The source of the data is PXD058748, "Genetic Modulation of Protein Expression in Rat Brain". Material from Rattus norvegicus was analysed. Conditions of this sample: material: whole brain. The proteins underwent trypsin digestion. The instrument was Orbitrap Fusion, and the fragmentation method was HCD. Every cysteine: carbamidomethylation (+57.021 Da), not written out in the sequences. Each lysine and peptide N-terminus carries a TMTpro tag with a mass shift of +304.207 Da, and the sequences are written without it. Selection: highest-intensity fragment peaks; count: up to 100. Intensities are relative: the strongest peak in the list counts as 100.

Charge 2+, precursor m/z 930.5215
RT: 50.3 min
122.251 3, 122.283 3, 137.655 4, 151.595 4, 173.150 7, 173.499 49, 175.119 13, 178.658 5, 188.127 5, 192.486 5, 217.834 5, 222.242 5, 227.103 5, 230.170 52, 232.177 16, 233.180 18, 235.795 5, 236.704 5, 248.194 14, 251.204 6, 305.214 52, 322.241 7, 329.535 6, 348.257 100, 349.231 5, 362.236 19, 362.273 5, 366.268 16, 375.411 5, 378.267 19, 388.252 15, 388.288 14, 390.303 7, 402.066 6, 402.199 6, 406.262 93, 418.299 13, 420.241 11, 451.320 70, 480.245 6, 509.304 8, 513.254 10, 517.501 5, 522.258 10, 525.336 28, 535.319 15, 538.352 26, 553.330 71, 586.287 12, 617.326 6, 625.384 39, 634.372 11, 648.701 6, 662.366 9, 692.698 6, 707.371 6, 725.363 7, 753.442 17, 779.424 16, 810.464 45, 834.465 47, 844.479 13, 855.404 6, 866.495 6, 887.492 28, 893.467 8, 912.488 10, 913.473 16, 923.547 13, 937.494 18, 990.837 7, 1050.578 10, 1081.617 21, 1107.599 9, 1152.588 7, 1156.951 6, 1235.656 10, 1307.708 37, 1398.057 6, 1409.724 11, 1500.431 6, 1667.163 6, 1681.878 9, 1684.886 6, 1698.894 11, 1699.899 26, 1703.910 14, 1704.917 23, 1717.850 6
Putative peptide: TFPEGTLGQSSK (very strong)
Theoretical neutral mass: 1859.0286 Da
Precursor mass error: -0.1 ppm
Intensity explained: 43%
Source protein: GRB2-associated binding protein 1 (Gab1, A0ABK0M2Z7)
Location: 349-360
Taxon: Rattus norvegicus
Precursor neutral mass: 1859.028 Da
Order taken from the database: P3-E4, G5-T6
Peak assignments:
451.320 → y1
538.352 → y2
625.384 → y3
753.442 → y4
810.464 → y5
923.547 → y6
1081.617 → y8
1307.708 → y10
406.262 → b1
553.330 → b2
779.424 → b4
937.494 → b6
1050.578 → b7
1107.599 → b8
1235.656 → b9
1409.724 → b11
535.319 → b2-H2O
378.267 → a1
525.336 → a2
305.214 → cleaved tag